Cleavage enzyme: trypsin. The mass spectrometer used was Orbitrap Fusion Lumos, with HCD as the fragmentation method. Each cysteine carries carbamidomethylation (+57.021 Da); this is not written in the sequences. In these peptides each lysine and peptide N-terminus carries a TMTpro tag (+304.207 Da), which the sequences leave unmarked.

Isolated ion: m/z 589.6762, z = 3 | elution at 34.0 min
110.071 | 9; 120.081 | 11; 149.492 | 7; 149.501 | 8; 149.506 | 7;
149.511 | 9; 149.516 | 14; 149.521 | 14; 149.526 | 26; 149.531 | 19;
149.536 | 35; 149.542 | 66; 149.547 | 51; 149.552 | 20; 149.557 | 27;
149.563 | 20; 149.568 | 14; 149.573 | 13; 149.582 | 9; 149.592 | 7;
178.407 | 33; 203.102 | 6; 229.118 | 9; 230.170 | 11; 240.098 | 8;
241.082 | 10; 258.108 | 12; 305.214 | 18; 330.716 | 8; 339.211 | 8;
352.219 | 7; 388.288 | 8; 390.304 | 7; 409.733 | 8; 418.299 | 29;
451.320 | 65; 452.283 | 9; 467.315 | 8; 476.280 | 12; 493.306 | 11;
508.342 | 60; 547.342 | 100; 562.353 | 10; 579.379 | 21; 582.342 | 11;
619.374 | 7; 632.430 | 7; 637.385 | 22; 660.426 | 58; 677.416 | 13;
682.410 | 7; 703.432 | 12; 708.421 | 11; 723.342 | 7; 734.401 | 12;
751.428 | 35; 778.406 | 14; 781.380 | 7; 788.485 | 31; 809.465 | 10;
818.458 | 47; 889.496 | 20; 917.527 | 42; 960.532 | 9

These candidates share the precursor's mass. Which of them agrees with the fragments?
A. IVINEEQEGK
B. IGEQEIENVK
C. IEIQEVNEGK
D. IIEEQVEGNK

The answer is IEIQEVNEGK, option C.

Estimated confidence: 99%
Assigned peaks:
y1	451.320
y2	508.342
y3	637.385
y4	751.428
b1	418.299
b2	547.342
b3	660.426
b4	788.485
b5	917.527
y3-18	619.374
y4-17	734.401
a1	390.304
a3	632.430
whole tag	305.214